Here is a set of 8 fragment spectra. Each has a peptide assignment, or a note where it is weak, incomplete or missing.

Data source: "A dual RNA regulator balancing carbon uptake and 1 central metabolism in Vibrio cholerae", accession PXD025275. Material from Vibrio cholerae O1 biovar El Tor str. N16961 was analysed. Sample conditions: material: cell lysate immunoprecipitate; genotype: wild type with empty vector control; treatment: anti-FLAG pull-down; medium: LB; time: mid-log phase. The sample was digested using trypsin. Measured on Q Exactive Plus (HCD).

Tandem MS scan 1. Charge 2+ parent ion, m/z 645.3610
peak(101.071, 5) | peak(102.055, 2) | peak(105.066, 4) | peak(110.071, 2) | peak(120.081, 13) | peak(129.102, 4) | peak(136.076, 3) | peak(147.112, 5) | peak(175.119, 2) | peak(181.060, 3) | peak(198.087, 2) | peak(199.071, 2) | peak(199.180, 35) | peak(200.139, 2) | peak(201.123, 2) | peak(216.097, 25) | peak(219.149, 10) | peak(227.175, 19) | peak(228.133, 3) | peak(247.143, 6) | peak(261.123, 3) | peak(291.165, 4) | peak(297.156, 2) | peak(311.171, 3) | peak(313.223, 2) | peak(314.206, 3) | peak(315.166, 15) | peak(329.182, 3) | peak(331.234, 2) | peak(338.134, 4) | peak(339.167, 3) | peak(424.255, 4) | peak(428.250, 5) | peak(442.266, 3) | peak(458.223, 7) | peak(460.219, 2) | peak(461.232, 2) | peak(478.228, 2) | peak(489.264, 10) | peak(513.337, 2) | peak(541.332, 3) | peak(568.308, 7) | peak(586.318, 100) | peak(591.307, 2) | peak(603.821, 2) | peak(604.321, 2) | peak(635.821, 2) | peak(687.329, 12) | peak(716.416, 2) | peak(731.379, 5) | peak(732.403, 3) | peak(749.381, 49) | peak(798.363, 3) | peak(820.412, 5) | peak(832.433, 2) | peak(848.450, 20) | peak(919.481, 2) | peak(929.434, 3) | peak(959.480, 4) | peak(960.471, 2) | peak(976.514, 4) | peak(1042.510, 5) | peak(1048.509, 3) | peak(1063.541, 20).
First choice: LLSQVYPPTSGK (99%)
Calculated monoisotopic mass: 1288.7027 Da | Error: +3.7 ppm
Ions assigned:
peak(101.071, 5) [immonium Q] | peak(102.055, 2) [n/a] | peak(105.066, 4) [n/a] | peak(110.071, 2) [n/a] | peak(120.081, 13) [n/a] | peak(129.102, 4) [y1-18] | peak(136.076, 3) [immonium Y] | peak(147.112, 5) [y1] | peak(175.119, 2) [n/a] | peak(181.060, 3) [n/a] | peak(198.087, 2) [int(SQ-18)] | peak(199.071, 2) [n/a] | peak(199.180, 35) [a2] | peak(200.139, 2) [int(QV-28)] | peak(201.123, 2) [int(LS)] | peak(216.097, 25) [int(SQ)] | peak(219.149, 10) [n/a] | peak(227.175, 19) [b2] | peak(228.133, 3) [int(QV)] | peak(247.143, 6) [n/a] | peak(261.123, 3) [int(YP)] | peak(291.165, 4) [y3] | peak(297.156, 2) [int(SQV-18)] | peak(311.171, 3) [int(LSQ-18)] | peak(313.223, 2) [n/a] | peak(314.206, 3) [b3] | peak(315.166, 15) [int(SQV)] | peak(329.182, 3) [int(LSQ)] | peak(331.234, 2) [n/a] | peak(338.134, 4) [n/a] | peak(339.167, 3) [n/a] | peak(424.255, 4) [b4-18] | peak(428.250, 5) [int(LSQV)] | peak(442.266, 3) [b4] | peak(458.223, 7) [n/a] | peak(460.219, 2) [n/a] | peak(461.232, 2) [n/a] | peak(478.228, 2) [int(SQVY)] | peak(489.264, 10) [y5] | peak(513.337, 2) [a5] | peak(541.332, 3) [b5] | peak(568.308, 7) [y6-18] | peak(586.318, 100) [y6] | peak(591.307, 2) [n/a] | peak(603.821, 2) [n/a] | peak(604.321, 2) [n/a] | peak(635.821, 2) [n/a] | peak(687.329, 12) [n/a] | peak(716.416, 2) [n/a] | peak(731.379, 5) [n/a] | peak(732.403, 3) [n/a] | peak(749.381, 49) [y7] | peak(798.363, 3) [n/a] | peak(820.412, 5) [n/a] | peak(832.433, 2) [n/a] | peak(848.450, 20) [y8] | peak(919.481, 2) [n/a] | peak(929.434, 3) [n/a] | peak(959.480, 4) [y9-17] | peak(960.471, 2) [n/a] | peak(976.514, 4) [y9] | peak(1042.510, 5) [n/a] | peak(1048.509, 3) [n/a] | peak(1063.541, 20) [y10].

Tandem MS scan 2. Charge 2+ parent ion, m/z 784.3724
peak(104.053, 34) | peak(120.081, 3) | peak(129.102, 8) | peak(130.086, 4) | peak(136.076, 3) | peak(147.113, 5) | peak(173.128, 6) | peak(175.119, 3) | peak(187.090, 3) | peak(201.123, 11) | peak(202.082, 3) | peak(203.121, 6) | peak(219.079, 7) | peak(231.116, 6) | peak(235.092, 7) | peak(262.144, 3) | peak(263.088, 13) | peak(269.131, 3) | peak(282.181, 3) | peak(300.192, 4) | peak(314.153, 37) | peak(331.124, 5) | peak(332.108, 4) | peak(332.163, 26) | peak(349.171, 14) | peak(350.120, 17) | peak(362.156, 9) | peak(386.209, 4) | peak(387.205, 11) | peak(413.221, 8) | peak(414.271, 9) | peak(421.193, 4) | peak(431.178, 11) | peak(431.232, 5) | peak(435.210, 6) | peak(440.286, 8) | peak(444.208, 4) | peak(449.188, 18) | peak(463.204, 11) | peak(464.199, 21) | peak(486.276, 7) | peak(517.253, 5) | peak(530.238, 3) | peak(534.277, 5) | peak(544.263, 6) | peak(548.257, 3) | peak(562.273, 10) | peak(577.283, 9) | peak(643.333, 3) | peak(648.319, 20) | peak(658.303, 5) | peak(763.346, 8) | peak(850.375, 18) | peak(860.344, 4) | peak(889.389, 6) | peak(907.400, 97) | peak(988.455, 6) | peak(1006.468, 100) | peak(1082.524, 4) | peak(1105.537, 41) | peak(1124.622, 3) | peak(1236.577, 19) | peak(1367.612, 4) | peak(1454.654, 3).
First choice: LSMMVVGSDALDSDK (99%)
Calculated monoisotopic mass: 1566.7269 Da | Error: +2.1 ppm
Ions assigned:
peak(104.053, 34) [immonium M] | peak(120.081, 3) [n/a] | peak(129.102, 8) [y1-18] | peak(130.086, 4) [y1-17] | peak(136.076, 3) [n/a] | peak(147.113, 5) [y1] | peak(173.128, 6) [a2] | peak(175.119, 3) [n/a] | peak(187.090, 3) [n/a] | peak(201.123, 11) [b2] | peak(202.082, 3) [n/a] | peak(203.121, 6) [int(MV-28)] | peak(219.079, 7) [int(SM)] | peak(231.116, 6) [int(MV)] | peak(235.092, 7) [int(MM-28)] | peak(262.144, 3) [n/a] | peak(263.088, 13) [int(MM)] | peak(269.131, 3) [n/a] | peak(282.181, 3) [n/a] | peak(300.192, 4) [n/a] | peak(314.153, 37) [b3-18] | peak(331.124, 5) [int(GSDA)] | peak(332.108, 4) [int(SMM-18)] | peak(332.163, 26) [b3] | peak(349.171, 14) [y3] | peak(350.120, 17) [int(SMM)] | peak(362.156, 9) [int(MMV)] | peak(386.209, 4) [n/a] | peak(387.205, 11) [int(MVVG)] | peak(413.221, 8) [n/a] | peak(414.271, 9) [n/a] | peak(421.193, 4) [n/a] | peak(431.178, 11) [int(LDSD)] | peak(431.232, 5) [n/a] | peak(435.210, 6) [a4] | peak(440.286, 8) [n/a] | peak(444.208, 4) [n/a] | peak(449.188, 18) [int(SMMV)] | peak(463.204, 11) [b4] | peak(464.199, 21) [y4] | peak(486.276, 7) [n/a] | peak(517.253, 5) [n/a] | peak(530.238, 3) [n/a] | peak(534.277, 5) [a5] | peak(544.263, 6) [b5-18] | peak(548.257, 3) [n/a] | peak(562.273, 10) [b5] | peak(577.283, 9) [y5] | peak(643.333, 3) [b6-18] | peak(648.319, 20) [y6] | peak(658.303, 5) [n/a] | peak(763.346, 8) [y7] | peak(850.375, 18) [y8] | peak(860.344, 4) [n/a] | peak(889.389, 6) [y9-18] | peak(907.400, 97) [y9] | peak(988.455, 6) [y10-18] | peak(1006.468, 100) [y10] | peak(1082.524, 4) [n/a] | peak(1105.537, 41) [y11] | peak(1124.622, 3) [n/a] | peak(1236.577, 19) [y12] | peak(1367.612, 4) [y13] | peak(1454.654, 3) [y14].

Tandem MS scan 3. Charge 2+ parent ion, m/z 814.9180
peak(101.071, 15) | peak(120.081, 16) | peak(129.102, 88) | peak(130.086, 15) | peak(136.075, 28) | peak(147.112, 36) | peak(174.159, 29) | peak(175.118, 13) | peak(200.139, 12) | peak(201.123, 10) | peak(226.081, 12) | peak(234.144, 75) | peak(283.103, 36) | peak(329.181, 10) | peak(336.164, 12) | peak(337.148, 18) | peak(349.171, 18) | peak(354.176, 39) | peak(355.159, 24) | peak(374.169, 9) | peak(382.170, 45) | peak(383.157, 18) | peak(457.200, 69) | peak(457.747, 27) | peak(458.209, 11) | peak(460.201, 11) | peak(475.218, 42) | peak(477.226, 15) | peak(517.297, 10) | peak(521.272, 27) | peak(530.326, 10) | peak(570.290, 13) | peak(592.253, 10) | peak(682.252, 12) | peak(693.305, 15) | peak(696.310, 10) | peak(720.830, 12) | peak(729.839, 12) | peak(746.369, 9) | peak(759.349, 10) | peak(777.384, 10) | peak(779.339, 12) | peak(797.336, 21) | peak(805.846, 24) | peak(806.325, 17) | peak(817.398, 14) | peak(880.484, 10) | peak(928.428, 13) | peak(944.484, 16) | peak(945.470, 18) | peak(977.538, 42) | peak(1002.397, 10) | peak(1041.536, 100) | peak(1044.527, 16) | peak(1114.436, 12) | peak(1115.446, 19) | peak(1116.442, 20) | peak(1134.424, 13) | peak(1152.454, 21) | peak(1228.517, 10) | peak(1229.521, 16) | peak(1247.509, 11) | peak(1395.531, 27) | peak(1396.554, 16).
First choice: AKEQQVQANDLQEK (90%)
Calculated monoisotopic mass: 1627.8166 Da | Error: +3.0 ppm
Ions assigned:
peak(101.071, 15) [immonium Q] | peak(120.081, 16) [n/a] | peak(129.102, 88) [y1-18] | peak(130.086, 15) [y1-17] | peak(136.075, 28) [n/a] | peak(147.112, 36) [y1] | peak(174.159, 29) [n/a] | peak(175.118, 13) [n/a] | peak(200.139, 12) [b2] | peak(201.123, 10) [n/a] | peak(226.081, 12) [n/a] | peak(234.144, 75) [n/a] | peak(283.103, 36) [n/a] | peak(329.181, 10) [b3] | peak(336.164, 12) [n/a] | peak(337.148, 18) [n/a] | peak(349.171, 18) [n/a] | peak(354.176, 39) [n/a] | peak(355.159, 24) [n/a] | peak(374.169, 9) [n/a] | peak(382.170, 45) [n/a] | peak(383.157, 18) [n/a] | peak(457.200, 69) [n/a] | peak(457.747, 27) [n/a] | peak(458.209, 11) [n/a] | peak(460.201, 11) [n/a] | peak(475.218, 42) [n/a] | peak(477.226, 15) [n/a] | peak(517.297, 10) [y4] | peak(521.272, 27) [n/a] | peak(530.326, 10) [n/a] | peak(570.290, 13) [n/a] | peak(592.253, 10) [n/a] | peak(682.252, 12) [n/a] | peak(693.305, 15) [n/a] | peak(696.310, 10) [n/a] | peak(720.830, 12) [n/a] | peak(729.839, 12) [n/a] | peak(746.369, 9) [y6] | peak(759.349, 10) [n/a] | peak(777.384, 10) [n/a] | peak(779.339, 12) [n/a] | peak(797.336, 21) [n/a] | peak(805.846, 24) [n/a] | peak(806.325, 17) [n/a] | peak(817.398, 14) [y7] | peak(880.484, 10) [n/a] | peak(928.428, 13) [y8-17] | peak(944.484, 16) [n/a] | peak(945.470, 18) [y8] | peak(977.538, 42) [n/a] | peak(1002.397, 10) [n/a] | peak(1041.536, 100) [n/a] | peak(1044.527, 16) [y9] | peak(1114.436, 12) [n/a] | peak(1115.446, 19) [n/a] | peak(1116.442, 20) [n/a] | peak(1134.424, 13) [n/a] | peak(1152.454, 21) [n/a] | peak(1228.517, 10) [n/a] | peak(1229.521, 16) [n/a] | peak(1247.509, 11) [n/a] | peak(1395.531, 27) [n/a] | peak(1396.554, 16) [n/a].

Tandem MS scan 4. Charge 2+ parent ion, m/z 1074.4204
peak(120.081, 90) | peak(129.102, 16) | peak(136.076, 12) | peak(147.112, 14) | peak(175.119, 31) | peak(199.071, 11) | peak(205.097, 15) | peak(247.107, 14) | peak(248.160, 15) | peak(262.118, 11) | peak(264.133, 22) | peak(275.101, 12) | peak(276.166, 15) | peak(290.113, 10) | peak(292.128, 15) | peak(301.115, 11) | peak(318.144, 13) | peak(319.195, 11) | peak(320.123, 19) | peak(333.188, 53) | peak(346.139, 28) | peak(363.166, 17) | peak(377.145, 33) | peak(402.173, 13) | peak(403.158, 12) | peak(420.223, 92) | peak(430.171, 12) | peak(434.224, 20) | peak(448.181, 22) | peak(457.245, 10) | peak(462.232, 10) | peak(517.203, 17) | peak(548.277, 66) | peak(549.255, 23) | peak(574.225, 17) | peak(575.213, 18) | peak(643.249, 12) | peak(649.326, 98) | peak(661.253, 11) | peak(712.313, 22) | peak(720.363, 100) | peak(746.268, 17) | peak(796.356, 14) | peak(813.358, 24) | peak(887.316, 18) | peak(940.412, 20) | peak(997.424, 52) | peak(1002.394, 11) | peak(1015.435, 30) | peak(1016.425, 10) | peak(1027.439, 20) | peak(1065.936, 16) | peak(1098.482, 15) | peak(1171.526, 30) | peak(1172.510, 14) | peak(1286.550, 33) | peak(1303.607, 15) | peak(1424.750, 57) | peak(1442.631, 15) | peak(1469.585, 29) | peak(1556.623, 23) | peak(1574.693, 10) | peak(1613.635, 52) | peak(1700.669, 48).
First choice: unknown

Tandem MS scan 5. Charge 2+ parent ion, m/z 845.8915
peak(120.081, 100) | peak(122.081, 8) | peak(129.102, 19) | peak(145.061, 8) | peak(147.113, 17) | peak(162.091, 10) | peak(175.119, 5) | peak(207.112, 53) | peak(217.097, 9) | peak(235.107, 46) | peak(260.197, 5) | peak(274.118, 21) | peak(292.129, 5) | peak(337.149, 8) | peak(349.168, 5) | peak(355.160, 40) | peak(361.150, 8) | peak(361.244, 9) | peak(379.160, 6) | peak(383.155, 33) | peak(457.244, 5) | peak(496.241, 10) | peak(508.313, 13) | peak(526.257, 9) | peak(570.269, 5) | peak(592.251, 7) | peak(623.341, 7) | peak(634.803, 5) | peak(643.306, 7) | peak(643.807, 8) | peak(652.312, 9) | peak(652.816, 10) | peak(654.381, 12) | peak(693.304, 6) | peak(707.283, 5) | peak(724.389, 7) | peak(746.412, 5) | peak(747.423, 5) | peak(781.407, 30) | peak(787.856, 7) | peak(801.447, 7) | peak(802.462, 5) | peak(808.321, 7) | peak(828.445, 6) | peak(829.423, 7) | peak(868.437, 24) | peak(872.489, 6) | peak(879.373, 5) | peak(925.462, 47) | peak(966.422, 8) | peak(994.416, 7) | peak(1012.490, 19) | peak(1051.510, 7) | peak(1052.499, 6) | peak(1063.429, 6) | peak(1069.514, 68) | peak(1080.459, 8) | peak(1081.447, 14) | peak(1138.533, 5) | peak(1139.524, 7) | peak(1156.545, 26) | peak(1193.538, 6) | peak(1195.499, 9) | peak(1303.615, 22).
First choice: unidentified

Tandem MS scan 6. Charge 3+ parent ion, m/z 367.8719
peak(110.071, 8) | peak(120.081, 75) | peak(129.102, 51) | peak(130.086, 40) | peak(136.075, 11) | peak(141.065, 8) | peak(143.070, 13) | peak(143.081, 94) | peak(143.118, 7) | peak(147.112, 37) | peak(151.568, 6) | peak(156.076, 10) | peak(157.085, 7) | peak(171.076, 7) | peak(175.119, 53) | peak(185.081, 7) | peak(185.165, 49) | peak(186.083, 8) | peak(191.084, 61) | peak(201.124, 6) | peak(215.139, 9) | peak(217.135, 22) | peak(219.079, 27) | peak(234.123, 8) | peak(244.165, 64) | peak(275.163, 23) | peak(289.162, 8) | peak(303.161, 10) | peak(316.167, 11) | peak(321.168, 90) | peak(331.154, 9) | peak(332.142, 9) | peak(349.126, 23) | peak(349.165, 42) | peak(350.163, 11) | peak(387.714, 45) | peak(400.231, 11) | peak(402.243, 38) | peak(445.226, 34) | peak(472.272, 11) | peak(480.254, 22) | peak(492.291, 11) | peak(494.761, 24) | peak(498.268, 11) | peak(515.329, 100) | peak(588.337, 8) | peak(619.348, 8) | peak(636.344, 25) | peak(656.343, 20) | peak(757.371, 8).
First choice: no peptide assigned

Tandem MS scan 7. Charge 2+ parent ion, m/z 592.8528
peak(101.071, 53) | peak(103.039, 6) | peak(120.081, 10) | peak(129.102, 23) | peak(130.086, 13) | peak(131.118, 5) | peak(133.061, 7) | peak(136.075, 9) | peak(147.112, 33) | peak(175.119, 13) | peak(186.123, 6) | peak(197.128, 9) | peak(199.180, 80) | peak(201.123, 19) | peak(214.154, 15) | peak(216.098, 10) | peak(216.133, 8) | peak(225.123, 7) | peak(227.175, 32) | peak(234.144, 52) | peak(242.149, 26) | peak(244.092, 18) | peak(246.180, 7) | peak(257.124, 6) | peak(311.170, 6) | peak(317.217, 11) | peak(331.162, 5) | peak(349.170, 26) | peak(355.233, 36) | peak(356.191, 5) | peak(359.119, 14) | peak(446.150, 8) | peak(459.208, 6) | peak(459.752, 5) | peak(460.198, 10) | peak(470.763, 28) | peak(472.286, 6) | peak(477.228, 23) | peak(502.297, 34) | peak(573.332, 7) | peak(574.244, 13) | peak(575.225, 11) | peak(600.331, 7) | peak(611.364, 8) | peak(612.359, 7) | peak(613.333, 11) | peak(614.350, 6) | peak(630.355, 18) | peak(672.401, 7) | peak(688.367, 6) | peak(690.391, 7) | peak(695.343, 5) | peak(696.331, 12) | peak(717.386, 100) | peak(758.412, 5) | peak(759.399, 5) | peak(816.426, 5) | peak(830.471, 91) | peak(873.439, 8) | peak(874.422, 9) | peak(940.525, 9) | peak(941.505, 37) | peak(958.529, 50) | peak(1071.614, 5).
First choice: no reliable match

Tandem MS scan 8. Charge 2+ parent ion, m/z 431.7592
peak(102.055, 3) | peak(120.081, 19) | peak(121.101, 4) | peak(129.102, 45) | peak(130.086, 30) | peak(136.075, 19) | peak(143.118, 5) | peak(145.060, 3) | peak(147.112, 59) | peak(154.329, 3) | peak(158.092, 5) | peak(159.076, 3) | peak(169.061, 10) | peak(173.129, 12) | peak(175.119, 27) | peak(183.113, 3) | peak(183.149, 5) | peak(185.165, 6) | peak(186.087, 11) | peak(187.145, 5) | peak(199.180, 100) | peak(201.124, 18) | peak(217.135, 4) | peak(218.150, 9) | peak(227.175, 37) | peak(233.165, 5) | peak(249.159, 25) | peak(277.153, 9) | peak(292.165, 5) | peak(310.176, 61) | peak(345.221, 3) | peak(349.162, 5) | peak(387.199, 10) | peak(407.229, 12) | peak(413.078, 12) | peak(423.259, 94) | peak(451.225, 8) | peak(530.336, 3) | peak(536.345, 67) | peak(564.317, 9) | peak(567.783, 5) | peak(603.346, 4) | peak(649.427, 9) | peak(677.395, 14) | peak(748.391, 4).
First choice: KGLLFER (80%)
Ions assigned:
peak(102.055, 3) [immonium E] | peak(120.081, 19) [immonium F] | peak(121.101, 4) [n/a] | peak(129.102, 45) [n/a] | peak(130.086, 30) [n/a] | peak(136.075, 19) [n/a] | peak(143.118, 5) [n/a] | peak(145.060, 3) [n/a] | peak(147.112, 59) [n/a] | peak(154.329, 3) [n/a] | peak(158.092, 5) [y1-17] | peak(159.076, 3) [n/a] | peak(169.061, 10) [n/a] | peak(173.129, 12) [n/a] | peak(175.119, 27) [y1] | peak(183.113, 3) [n/a] | peak(183.149, 5) [n/a] | peak(185.165, 6) [n/a] | peak(186.087, 11) [n/a] | peak(187.145, 5) [n/a] | peak(199.180, 100) [n/a] | peak(201.124, 18) [n/a] | peak(217.135, 4) [n/a] | peak(218.150, 9) [n/a] | peak(227.175, 37) [n/a] | peak(233.165, 5) [n/a] | peak(249.159, 25) [n/a] | peak(277.153, 9) [n/a] | peak(292.165, 5) [n/a] | peak(310.176, 61) [n/a] | peak(345.221, 3) [n/a] | peak(349.162, 5) [n/a] | peak(387.199, 10) [n/a] | peak(407.229, 12) [n/a] | peak(413.078, 12) [n/a] | peak(423.259, 94) [n/a] | peak(451.225, 8) [y3] | peak(530.336, 3) [n/a] | peak(536.345, 67) [n/a] | peak(564.317, 9) [y4] | peak(567.783, 5) [n/a] | peak(603.346, 4) [n/a] | peak(649.427, 9) [n/a] | peak(677.395, 14) [y5] | peak(748.391, 4) [n/a].